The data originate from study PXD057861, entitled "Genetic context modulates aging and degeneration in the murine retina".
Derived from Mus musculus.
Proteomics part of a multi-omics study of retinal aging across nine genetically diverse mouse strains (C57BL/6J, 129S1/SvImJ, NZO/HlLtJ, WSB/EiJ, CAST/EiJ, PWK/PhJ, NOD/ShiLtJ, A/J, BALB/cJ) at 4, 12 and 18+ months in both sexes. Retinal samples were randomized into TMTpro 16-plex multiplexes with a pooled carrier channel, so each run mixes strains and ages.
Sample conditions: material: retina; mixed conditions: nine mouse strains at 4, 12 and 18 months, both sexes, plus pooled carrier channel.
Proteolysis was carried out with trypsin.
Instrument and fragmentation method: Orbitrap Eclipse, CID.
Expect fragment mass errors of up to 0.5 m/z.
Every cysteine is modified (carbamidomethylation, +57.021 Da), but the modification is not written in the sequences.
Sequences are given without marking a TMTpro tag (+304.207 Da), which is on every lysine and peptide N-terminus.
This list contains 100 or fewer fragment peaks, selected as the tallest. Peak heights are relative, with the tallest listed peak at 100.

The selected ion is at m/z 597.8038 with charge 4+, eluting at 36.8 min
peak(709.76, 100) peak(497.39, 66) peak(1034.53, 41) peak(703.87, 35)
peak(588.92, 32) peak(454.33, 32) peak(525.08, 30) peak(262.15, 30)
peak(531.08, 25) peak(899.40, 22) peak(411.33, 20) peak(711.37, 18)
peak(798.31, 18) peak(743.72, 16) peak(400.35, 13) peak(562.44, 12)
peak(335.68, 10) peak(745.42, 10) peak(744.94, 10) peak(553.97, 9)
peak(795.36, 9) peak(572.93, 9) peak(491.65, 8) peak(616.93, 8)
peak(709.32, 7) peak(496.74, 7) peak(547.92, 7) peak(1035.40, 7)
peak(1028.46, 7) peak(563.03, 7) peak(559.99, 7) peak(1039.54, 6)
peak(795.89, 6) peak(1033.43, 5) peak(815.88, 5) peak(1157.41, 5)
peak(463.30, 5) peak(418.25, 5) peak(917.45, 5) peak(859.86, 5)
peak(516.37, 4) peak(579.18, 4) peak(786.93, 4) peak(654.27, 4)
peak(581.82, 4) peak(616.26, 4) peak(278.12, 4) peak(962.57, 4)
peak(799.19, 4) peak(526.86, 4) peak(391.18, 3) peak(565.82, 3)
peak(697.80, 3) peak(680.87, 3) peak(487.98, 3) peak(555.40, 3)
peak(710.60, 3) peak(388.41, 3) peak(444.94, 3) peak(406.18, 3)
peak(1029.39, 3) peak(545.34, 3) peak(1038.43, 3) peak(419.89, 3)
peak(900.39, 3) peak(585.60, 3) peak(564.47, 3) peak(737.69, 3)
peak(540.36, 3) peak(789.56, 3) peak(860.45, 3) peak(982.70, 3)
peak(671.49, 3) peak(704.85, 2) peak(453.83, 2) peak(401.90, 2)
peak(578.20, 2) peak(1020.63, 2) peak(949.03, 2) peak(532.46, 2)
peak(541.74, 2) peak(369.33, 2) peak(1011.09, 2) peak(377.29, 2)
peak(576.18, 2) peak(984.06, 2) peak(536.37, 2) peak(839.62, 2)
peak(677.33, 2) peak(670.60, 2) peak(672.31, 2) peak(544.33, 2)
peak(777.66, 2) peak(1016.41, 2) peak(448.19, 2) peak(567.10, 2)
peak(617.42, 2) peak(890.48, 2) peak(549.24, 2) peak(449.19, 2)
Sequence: LHDEKEETSGNYDSR
Estimated confidence: 99%
Modified residues: only the fixed ones | Formula: C88[13C]14H160N24[15N]4O37 | Bonds covered: 12 of 14 | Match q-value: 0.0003 | From protein: Protein diaphanous homolog 1 (Diaph1, O08808) | Location: 189-203 | Protein's organism: Mus musculus | Observed mass: 2387.186 Da | Residues whose order the peaks leave open: Y12-D13, S14-R15
Peak labels: b13+++ 709.76, b7+++ 497.39, y2 262.15, b8+++ or y11+++ 531.08, y8 899.40, y6 711.37, y7 798.31, b3++ 335.68, b7++ 745.42, y11++ 795.36, y9 1028.46, y10 1157.41, b1 418.25, y13++ 917.45, y5 654.27, y7 iso1 799.19, b2 555.40, y9 iso1 1029.39, y8 iso1 900.39, y4 540.36